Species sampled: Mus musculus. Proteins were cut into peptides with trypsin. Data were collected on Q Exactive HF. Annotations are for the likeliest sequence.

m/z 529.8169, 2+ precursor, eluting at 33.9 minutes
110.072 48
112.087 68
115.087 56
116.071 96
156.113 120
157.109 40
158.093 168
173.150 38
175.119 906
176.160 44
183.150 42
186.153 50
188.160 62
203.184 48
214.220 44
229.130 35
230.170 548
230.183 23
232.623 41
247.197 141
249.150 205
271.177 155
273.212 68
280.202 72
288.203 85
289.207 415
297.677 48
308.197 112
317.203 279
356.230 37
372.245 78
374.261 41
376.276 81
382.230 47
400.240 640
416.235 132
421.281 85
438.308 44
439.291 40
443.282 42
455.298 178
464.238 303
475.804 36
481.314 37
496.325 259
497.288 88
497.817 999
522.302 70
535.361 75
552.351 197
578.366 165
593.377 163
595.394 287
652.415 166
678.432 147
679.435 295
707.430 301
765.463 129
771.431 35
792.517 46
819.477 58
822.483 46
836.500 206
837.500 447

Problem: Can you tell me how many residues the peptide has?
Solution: Its length is 7 residues.

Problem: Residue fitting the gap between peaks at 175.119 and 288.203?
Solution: The gap comes to 113.084. The residue that fits is leucine or isoleucine (L/I), residue mass 113.084.

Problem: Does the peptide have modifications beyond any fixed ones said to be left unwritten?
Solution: Yes, namely a TMT 6/10/11-plex tag on the N-terminus and oxidation on M1.

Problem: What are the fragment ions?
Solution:
mz,ion
175.119,y1 +R
288.203,y2 +L
595.394,y5 +PLP
464.238,b2 +[+229.1629]-M[+15.9949]S
771.431,b5 +PLP
157.109,y1-H2O
158.093,y1-NH3
271.177,y2-NH3
481.314,y4-NH3
578.366,y5-NH3
400.240,b2-CH4SO
707.430,b5-CH4SO
497.817,p-CH4SO 2+
308.197,int PLP
421.281,int PLPL
112.087,imm(R-NH3)
230.170,tag ion

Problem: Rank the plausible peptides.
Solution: [+229.1629]-M[+15.9949]SPLPLR
Probability: 0.90
Alternative assignments: n/a

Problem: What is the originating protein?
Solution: Histone deacetylase complex subunit SAP25 (Sap25, Q1EHW4), residues 1 to 7.

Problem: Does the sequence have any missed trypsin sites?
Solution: The peptide contains none.

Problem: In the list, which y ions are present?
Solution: y1, y2 and y5.

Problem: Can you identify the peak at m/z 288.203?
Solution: The ion y2 accounts for m/z 288.203: the last 2 residues (LR), charge 1+.